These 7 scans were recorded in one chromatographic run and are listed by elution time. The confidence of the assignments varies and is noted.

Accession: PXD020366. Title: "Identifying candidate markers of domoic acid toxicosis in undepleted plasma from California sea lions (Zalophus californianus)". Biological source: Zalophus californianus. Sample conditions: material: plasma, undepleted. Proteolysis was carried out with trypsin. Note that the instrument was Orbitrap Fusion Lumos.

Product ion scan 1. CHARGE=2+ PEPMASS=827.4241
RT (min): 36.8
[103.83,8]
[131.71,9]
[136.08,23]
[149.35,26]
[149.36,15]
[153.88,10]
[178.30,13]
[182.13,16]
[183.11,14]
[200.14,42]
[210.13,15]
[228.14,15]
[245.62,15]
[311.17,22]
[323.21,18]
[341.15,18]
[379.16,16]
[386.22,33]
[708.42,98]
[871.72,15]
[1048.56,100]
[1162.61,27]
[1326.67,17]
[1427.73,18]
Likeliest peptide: QVTYNPNEPPKPNR
Match confidence: 90%
Modifications: none | Calculated monoisotopic mass: 1652.8271 Da | Cleavages seen: 5 of 13
Explained peaks: 1048.56 y9; 708.42 y6; 200.14 a2; 386.22 y3; 1162.61 y10; 136.08 immonium Y; 311.17 b3-H2O; 323.21 internal-PPK; 379.16 internal-TYN; 210.13 b2-H2O; 228.14 b2

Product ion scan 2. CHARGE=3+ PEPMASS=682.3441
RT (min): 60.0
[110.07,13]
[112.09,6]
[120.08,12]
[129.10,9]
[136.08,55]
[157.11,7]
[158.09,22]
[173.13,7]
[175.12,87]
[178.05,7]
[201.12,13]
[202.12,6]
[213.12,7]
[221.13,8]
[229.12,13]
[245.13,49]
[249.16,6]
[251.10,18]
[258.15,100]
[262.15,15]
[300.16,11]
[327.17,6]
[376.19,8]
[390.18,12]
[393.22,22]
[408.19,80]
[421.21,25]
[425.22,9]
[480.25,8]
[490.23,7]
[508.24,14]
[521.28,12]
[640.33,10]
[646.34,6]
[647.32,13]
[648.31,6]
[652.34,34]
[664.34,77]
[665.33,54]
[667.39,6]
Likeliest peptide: unassigned

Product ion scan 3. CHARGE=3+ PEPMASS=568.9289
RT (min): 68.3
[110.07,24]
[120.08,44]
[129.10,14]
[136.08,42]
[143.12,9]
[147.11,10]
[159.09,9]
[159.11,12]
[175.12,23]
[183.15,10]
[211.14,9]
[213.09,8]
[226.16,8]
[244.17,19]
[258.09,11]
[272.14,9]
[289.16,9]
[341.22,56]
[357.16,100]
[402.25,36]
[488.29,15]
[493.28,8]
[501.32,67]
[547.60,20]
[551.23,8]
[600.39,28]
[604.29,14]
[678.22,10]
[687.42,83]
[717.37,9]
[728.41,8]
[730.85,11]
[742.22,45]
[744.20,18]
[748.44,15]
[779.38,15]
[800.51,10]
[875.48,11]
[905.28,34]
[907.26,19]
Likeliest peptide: M[+15.9949]PC[+57.0215]AEDYLSVVLNR plus a sodium ion in place of a proton (+21.982 Da), site not determined
Match confidence: 90%
Explained peaks: 687.42 y6; 501.32 y4; 742.22 b6; 136.08 immonium Y; 402.25 y3; 905.28 b7; 600.39 y5; 175.12 y1; 547.60 precursor-CH4SO+++; 779.38 y13++; 258.09 internal-PC[+57.0215]; 730.85 y12++; 800.51 y7; 678.22 b6-CH4SO; 272.14 y2-NH3; 289.16 y2

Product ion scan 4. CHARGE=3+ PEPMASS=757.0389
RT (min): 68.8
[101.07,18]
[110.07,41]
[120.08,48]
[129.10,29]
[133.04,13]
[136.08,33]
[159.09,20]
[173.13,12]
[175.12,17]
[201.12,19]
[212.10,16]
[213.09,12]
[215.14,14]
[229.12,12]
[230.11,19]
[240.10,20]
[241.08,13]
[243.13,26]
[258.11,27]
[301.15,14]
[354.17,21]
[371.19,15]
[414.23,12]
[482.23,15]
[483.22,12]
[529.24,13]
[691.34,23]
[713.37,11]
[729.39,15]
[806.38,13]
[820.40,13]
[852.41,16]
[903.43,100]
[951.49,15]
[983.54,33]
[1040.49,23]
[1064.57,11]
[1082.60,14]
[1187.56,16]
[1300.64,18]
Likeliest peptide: QELEIQEVLFHPDYNIN[-17.0265]GK
Match confidence: 70%
Explained peaks: 903.43 y8; 120.08 immonium F; 110.07 immonium H; 136.08 immonium Y; 129.10 y1-H2O; 258.11 b2; 243.13 internal-EL; 691.34 y6; 1040.49 y9; 354.17 b3-NH3; 240.10 b2-H2O; 201.12 internal-EV-CO; 230.11 a2; 101.07 a1; 1300.64 y11; 1187.56 y10; 852.41 b7-H2O; 371.19 b3; 951.49 b8-H2O; 482.23 b4-H2O; 301.15 y3; 215.14 internal-EL-CO; 820.40 y14-NH3++; 806.38 y7; 241.08 b2-NH3; 414.23 y4; 229.12 internal-EV; 213.09 internal-PD; 1064.57 b9-H2O

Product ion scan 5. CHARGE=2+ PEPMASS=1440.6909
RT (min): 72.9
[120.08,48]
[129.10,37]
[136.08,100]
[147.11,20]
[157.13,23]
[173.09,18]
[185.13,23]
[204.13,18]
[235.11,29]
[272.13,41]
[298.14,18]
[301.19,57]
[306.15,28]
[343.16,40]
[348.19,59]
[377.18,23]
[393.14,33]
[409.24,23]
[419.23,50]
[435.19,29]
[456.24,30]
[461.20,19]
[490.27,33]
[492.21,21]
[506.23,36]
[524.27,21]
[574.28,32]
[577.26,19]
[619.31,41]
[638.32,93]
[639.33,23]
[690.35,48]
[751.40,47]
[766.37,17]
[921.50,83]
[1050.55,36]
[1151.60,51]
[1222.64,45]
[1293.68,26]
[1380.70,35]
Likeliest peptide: ALYAAEAFSANFQDSAATEGLINDYVK with an M+1 precursor
Match confidence: 95%
Modifications: none | Calculated monoisotopic mass: 2878.3661 Da | Cleavages seen: 17 of 26
Explained peaks: 136.08 immonium Y; 638.32 y5; 921.50 y8; 348.19 b3; 1151.60 y10; 419.23 b4; 120.08 immonium F; 690.35 b7; 751.40 y6; 1222.64 y11; 272.13 internal-AAE; 619.31 b6; 343.16 internal-IND; 129.10 y1-H2O; 506.23 internal-INDY; 1050.55 y9; 1380.70 y13; 393.14 internal-NDY; 490.27 b5; 456.24 internal-LIND; 235.11 internal-YA; 435.19 internal-YAAE; 306.15 internal-YAA; 1293.68 y12; 157.13 a2; 185.13 b2; 409.24 y3; 377.18 internal-AFSA; 524.27 y4; 492.21 internal-NDYV; 147.11 y1; 173.09 internal-AT

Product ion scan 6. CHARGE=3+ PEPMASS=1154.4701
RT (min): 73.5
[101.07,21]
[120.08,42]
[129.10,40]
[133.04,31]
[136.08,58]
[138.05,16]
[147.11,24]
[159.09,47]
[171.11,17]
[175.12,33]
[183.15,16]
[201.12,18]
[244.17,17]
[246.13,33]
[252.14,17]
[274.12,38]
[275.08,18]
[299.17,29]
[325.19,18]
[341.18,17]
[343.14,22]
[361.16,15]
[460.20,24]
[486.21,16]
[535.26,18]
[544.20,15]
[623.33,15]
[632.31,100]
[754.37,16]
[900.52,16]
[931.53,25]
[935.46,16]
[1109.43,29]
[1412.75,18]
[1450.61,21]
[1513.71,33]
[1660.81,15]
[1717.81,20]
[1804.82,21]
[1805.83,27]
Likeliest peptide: EC[+57.0215]NWQSC[+57.0215]PINC[+57.0215]LLGDYGPWSDC[+57.0215]DPC[+57.0215]VEK with an M+2 precursor
Match confidence: 60%
Explained peaks: 632.31 y5; 136.08 immonium Y; 159.09 immonium W; 129.10 y1-H2O; 133.04 immonium C(cam); 1109.43 y9; 147.11 y1; 101.07 immonium Q; 325.19 internal-PIN; 535.26 y4

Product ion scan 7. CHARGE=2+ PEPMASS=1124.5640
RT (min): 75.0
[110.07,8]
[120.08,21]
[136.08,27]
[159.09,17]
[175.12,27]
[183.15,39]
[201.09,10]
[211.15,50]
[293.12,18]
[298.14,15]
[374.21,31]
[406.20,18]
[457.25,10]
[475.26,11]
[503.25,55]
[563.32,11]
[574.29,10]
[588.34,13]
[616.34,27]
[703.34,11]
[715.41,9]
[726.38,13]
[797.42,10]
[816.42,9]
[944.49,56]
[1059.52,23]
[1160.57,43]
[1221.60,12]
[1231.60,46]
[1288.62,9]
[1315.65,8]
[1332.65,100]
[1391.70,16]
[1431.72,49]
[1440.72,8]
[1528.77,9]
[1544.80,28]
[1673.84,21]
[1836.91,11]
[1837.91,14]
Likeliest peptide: AEPLYELVTATDFAYSSTIR with an M+1 precursor
Match confidence: 99%
Modifications: none | Calculated monoisotopic mass: 2246.1107 Da | Cleavages seen: 15 of 19
Explained peaks: 1332.65 y12; 944.49 y8; 503.25 internal-EPLY; 211.15 internal-PL; 1431.72 y13; 1231.60 y11; 1160.57 y10; 183.15 internal-PL-CO; 374.21 internal-PLY; 1544.80 y14; 175.12 y1; 136.08 immonium Y; 616.34 internal-PLYEL; 1059.52 y9; 120.08 immonium F; 1673.84 y15; 406.20 internal-LYE; 293.12 internal-YE; 298.14 b3; 1837.91 y16 M+1; 726.38 y6; 1836.91 y16; 703.34 b6; 563.32 y5; 201.09 b2; 574.29 b5; 797.42 y7; 816.42 b7; 715.41 internal-PLYELV